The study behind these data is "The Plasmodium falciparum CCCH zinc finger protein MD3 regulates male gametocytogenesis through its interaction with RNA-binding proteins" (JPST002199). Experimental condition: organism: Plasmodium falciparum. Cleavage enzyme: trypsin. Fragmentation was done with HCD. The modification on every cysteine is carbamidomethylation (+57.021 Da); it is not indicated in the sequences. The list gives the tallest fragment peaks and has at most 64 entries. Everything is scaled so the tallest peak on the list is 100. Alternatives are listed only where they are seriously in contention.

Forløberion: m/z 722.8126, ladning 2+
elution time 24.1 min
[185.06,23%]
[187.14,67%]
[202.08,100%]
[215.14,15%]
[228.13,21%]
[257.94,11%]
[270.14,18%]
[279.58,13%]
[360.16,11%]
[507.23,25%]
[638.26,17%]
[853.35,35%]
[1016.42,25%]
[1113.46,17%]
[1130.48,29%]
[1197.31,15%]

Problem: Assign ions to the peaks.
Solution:
185.06	b2-17
202.08	b2
228.13	internal-NI
507.23	y4
638.26	y5
853.35	y7
1016.42	y8
1130.48	y9

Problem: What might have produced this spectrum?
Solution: SNINYTNMDNMK, probability 0.99

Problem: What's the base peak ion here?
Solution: That peak, m/z 202.08, is b2: the first 2 residues (SN), charge 1+.